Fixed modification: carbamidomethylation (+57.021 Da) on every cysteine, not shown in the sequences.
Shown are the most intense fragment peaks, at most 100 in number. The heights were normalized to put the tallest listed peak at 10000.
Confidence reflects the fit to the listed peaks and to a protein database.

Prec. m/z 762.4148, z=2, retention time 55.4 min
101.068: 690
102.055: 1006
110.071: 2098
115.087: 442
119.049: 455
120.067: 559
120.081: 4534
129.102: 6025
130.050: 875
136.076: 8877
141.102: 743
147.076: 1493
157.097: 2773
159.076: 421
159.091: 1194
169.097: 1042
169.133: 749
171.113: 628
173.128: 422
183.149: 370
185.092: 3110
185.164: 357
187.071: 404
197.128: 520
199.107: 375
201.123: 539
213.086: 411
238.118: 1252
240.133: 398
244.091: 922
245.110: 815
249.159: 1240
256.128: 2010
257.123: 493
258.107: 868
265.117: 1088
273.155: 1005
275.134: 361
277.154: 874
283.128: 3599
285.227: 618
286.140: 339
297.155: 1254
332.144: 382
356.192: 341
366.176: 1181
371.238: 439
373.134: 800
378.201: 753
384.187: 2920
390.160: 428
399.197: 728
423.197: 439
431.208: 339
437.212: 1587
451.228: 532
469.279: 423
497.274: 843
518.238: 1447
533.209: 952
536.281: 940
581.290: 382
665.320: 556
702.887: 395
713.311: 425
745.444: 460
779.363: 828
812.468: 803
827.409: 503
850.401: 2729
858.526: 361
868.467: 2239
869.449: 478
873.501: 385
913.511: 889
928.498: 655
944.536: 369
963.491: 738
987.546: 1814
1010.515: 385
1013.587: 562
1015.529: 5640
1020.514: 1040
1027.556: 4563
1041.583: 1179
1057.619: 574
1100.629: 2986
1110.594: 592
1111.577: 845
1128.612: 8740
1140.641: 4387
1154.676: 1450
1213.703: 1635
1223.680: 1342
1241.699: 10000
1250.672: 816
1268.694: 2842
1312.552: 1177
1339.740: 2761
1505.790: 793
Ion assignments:
y1	120.067
y2	283.128
y6	812.468
y7	913.511
y8	1027.556
y9	1140.641
y10	1268.694
y11	1339.740
b2	185.092
b3	256.128
b4	384.187
b5	497.274
b8	868.467
b9	1015.529
b10	1128.612
b11	1241.699
b12++	702.887
y1-H2O	102.055
y2-H2O	265.117
y3-H2O	378.201
y8-NH3	1010.515
y10-H2O	1250.672
b3-H2O	238.118
b4-H2O	366.176
b10-H2O	1110.594
b10-NH3	1111.577
b11-H2O	1223.680
a2	157.097
a4	356.192
a5	469.279
a11	1213.703
internal PA-CO	141.102
internal PA	169.097
internal LY-CO	249.159
internal LY	277.154
internal PAQ	297.155
Imm-F	120.081
Imm-Y	136.076
Best candidate: SPAQINTRFLLYT, very high, 99%
Mass error: +0.4 ppm | Bond coverage: 11 of 12 | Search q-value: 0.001 | Observed mass: 1522.815 Da | Residues whose order the peaks leave open: S1-P2

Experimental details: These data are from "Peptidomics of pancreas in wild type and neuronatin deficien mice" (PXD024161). The sample is from Mus musculus. Sample conditions: material: pancreas; extract: peptides, guanidine HCl extraction and solid phase extraction, reduced and alkylated. There was no protease digestion in this experiment. Acquisition instrument: Q Exactive.